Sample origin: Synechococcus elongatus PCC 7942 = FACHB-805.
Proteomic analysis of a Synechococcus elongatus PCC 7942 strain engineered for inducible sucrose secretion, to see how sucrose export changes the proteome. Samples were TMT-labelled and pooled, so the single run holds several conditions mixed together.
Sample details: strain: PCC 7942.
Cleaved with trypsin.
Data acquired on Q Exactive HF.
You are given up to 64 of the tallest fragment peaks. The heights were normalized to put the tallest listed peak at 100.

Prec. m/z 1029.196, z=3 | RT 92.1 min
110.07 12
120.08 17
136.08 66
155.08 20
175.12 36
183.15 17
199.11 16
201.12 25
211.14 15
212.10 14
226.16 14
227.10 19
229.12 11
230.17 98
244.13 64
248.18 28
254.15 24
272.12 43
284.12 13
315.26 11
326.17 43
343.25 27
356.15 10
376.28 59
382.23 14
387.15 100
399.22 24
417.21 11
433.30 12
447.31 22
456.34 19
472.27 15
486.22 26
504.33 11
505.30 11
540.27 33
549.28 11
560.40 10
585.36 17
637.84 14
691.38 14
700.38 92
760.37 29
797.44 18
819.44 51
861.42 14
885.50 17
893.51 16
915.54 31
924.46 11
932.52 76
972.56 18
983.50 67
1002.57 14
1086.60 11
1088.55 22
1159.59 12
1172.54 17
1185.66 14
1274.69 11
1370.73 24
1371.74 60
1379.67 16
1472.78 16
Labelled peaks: {"175.12": "y1 +R", "549.28": "y4 +PNY", "760.37": "y6 +PN", "861.42": "y7 +T", "1088.55": "y10 +GGL", "1159.59": "y11 +A", "1379.67": "y13 +GY", "505.30": "b2 +(+229.16)-QF", "691.38": "b3 +W", "819.44": "b4 +Q", "932.52": "b5 +L", "1086.60": "b7 +PG", "1185.66": "b8 +V", "254.15": "int PGV", "417.21": "int PGVY", "120.08": "imm. F", "136.08": "imm. Y", "230.17": "tag ion"}
Match: (+229.16)-QFWQLPGVYSTAVGYAGGLTPNPNYR, 99%
Chemical formula: C141[13C]4H210N35[15N]O39; Cleavages seen: 13 of 25; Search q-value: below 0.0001; Neutral mass: 3084.566 Da